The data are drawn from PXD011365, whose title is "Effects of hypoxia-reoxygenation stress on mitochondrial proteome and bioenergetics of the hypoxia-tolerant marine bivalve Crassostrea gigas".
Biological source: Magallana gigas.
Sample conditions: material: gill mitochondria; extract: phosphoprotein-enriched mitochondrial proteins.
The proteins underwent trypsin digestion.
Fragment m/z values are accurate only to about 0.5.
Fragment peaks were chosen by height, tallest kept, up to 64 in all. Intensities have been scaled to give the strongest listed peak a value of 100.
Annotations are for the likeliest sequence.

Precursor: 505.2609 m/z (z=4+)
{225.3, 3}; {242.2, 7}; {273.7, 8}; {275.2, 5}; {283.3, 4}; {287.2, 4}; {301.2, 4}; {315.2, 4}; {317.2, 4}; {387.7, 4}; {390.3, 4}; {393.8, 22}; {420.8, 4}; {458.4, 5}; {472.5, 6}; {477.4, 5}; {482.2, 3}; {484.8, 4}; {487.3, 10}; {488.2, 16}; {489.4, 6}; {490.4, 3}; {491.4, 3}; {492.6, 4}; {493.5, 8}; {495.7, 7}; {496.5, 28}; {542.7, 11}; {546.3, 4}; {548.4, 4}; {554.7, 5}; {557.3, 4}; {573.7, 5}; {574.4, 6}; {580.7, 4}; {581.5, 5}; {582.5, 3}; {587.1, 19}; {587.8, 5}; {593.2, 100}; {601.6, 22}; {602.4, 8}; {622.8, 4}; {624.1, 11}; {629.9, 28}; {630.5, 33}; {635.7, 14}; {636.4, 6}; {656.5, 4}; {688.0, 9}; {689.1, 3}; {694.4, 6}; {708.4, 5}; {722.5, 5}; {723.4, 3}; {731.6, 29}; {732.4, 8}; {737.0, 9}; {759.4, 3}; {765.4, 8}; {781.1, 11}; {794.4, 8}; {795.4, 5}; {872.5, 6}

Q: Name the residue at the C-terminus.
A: Lysine, symbol K.

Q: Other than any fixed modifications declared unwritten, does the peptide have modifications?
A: No modification to report.

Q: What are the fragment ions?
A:
mz,ion
242.2,b2
273.7,y5++
275.2,y2
390.3,y3
488.2,y13+++
546.3,y5
557.3,b5
593.2,y16+++
630.5,y11++
635.7,y17+++
688.0,y12++
731.6,y13++
737.0,b13++
759.4,b7
781.1,y14++

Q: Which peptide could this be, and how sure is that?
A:
#1 IQDTVSDLDKELDGVDKK, 0.99

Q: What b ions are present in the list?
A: b2, b5, b7 and b13.

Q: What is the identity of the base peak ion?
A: m/z 593.2 is due to y16+++, that is, the last 16 residues (DTVSDLDKELDGVDKK), charge 3+.

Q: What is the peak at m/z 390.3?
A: It is y3 at m/z 390.3: the last 3 residues (DKK), charge 1+.

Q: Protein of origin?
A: Protein OS-9 (A0A8W8ND70), residues 426 to 443 (shared; other genes: 1).